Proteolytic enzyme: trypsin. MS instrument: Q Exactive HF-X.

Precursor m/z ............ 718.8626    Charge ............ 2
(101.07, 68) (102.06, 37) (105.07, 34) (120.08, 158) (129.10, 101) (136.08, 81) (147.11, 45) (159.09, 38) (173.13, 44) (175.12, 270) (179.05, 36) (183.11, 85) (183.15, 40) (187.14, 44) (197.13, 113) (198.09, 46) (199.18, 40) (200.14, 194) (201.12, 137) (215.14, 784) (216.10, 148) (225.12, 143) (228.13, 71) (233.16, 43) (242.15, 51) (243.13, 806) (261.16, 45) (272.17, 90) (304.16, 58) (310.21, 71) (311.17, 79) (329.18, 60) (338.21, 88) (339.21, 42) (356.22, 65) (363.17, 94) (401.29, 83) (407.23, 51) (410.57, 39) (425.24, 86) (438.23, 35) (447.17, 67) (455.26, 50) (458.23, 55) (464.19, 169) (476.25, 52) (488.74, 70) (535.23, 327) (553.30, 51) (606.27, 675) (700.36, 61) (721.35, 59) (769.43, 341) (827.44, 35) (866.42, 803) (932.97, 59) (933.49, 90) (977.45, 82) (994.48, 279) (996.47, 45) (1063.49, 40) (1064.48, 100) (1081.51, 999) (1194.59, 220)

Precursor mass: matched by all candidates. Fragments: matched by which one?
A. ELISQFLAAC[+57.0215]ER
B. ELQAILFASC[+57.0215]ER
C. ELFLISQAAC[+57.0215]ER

The peptide is ELISQFLAAC[+57.0215]ER (A). In terms of matched b and y ions, the counts are 11 for A, 5 for B and 7 for C.

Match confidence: 0.99
Labelled peaks: 101.07 (imm. Q) | 102.06 (a(1)) | 120.08 (imm. F) | 173.13 (IS-CO internal) | 175.12 (y(1)) | 183.11 (IS-H2O internal) | 198.09 (SQ-H2O internal) | 201.12 (IS internal) | 215.14 (a(2)) | 216.10 (SQ internal) | 225.12 (b(2)-H2O) | 233.16 (FL-CO internal) | 243.13 (b(2)) | 261.16 (FL internal) | 304.16 (y(2)) | 311.17 (ISQ-H2O internal) | 329.18 (ISQ internal) | 338.21 (b(3)-H2O) | 356.22 (b(3)) | 363.17 (SQF internal) | 425.24 (b(4)-H2O) | 447.17 (y(3)-NH3) | 464.19 (y(3)) | 476.25 (ISQF internal) | 488.74 (y(8)-H2O²⁺) | 535.23 (y(4)) | 553.30 (b(5)-H2O) | 606.27 (y(5)) | 700.36 (b(6)-H2O) | 866.42 (y(7)) | 977.45 (y(8)-NH3) | 994.48 (y(8)) | 1064.48 (y(9)-NH3) | 1081.51 (y(9)) | 1194.59 (y(10))